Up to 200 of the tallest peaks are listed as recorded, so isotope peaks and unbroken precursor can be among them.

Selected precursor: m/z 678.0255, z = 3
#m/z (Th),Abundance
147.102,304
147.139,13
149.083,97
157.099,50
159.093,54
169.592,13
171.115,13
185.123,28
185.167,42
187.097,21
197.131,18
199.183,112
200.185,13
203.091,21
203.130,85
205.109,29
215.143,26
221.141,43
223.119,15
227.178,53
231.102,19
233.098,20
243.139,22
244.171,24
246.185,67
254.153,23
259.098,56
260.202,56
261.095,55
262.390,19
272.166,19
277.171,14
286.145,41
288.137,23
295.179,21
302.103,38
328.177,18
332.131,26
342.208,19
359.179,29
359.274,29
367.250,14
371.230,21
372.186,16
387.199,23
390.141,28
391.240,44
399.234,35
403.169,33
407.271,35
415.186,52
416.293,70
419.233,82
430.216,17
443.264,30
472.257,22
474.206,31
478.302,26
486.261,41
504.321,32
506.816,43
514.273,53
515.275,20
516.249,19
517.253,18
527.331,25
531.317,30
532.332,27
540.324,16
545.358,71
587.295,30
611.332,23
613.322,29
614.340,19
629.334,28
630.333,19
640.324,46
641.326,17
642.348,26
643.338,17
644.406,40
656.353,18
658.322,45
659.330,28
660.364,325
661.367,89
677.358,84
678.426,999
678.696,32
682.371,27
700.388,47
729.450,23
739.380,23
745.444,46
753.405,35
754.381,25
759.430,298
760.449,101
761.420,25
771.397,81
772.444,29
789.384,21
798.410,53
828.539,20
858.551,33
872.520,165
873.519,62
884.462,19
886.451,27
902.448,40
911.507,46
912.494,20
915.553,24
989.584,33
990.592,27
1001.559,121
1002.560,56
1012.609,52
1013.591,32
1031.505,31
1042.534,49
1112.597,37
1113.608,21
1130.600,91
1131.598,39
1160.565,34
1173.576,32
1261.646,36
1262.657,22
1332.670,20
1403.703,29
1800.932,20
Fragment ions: 159.093: immonium W; 199.183: a2; 200.185: a2 iso1; 227.178: b2; 246.185: y2; 302.103: internal DEG; 332.131: internal AME; 342.208: b3; 359.274: y3; 403.169: internal AAME; 415.186: internal DEGL; 416.293: y4; 516.249: internal LDTW; 527.331: y5-H2O; 611.332: b5-H2O; 629.334: b5; 630.333: b5 iso1; 640.324: y17+++; 642.348: y6-H2O; 643.338: y6-NH3; 658.322: y12-NH3++; 660.364: y6; 661.367: y6 iso1; 682.371: b6-H2O; 753.405: b7-H2O; 759.430: y7; 771.397: b7; 872.520: y8; 873.519: y8 iso1; 902.448: b8; 1001.559: y9; 1002.560: y9 iso1; 1031.505: b9; 1112.597: y10-H2O; 1113.608: y10-H2O iso1; 1130.600: y10; 1131.598: y10 iso1; 1261.646: y11; 1262.657: y11 iso1; 1332.670: y12; 1403.703: y13
Hits:
#1 ILDTWAAMEELVDEGLVK - 0.99
Modifications: none
Error: +15.4 ppm
Explained intensity: 37%
Bond coverage: 14 of 17
Specificity: one end was not made by the enzyme

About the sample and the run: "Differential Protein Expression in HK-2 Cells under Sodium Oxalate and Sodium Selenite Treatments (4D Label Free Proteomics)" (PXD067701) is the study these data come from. Organism: Homo sapiens. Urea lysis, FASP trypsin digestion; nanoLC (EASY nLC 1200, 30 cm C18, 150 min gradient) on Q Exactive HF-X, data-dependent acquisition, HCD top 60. Experimental condition: strain: HK-2; material: cells; treatment: sodium oxalate. Protease used: trypsin. The fragmentation method was HCD.